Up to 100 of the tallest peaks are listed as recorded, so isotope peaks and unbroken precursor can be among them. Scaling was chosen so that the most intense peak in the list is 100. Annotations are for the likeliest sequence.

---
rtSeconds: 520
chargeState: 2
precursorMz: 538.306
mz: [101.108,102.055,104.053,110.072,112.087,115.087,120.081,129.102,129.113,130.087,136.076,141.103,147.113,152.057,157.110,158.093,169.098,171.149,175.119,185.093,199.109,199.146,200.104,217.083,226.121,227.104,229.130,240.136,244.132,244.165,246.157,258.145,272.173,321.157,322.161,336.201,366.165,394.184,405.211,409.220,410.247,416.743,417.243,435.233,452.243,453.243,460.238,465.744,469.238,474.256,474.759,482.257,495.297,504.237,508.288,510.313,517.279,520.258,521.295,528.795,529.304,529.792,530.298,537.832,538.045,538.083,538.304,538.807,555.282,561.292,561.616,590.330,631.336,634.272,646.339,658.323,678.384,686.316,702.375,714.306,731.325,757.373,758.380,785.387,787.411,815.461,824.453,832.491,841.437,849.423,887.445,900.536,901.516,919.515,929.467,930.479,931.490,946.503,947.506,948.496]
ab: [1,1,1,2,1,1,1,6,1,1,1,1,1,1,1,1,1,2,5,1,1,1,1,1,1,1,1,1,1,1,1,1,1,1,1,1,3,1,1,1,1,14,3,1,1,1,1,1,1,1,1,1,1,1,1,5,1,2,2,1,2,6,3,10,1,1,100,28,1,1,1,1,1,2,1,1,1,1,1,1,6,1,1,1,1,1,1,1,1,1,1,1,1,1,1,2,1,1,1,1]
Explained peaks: y1 +R = 175.119; y2 +P = 272.173; y3 +Y = 435.233; y7 = 832.491; y7++ = 416.743; y8 +D = 947.506; y8++ = 474.256; b2 +KD = 244.132; y1-H2O = 157.110; y1-NH3 = 158.093; y5-NH3 = 631.336; y6-NH3 = 702.375; y7-NH3 = 815.461; y8-NH3 = 930.479; y8-NH3++ = 465.744; b2-H2O = 226.121; b2-NH3 = 227.104; b4-H2O = 410.247; b7-NH3 = 787.411; a1 = 101.108; p-H2O++ = 529.304; p-NH3++ = 529.792; p++ = 538.304; imm R-NH3 = 112.087; imm R = 129.113; imm Y = 136.076; y7++ iso1 = 417.243; y8++ iso1 = 474.759; p-NH3++ iso1 = 530.298; p++ iso1 = 538.807; y8-NH3 iso1 = 931.490
Peptide: KDLAGRYPR - near certain
Modified residues: none; Monoisotopic mass: 1074.5934 Da; Cleavages seen: 5 of 8; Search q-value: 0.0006; From protein: Helicase ATP-dependent domain protein (Amuc_1633, B2UM09); Location: 837-845; Residues the ladder does not order: L3-R6

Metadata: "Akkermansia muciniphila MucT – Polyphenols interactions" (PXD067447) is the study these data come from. The specimen is from Akkermansia muciniphila ATCC BAA-835. Recorded for this sample: strain: MucT (ATCC BAA-835); material: cells; medium: basal medium; treatment: vehicle control; time: 12 h. Enzymatic digestion was performed using trypsin. Fragment spectra were generated by HCD and measured on Orbitrap Exploris 480.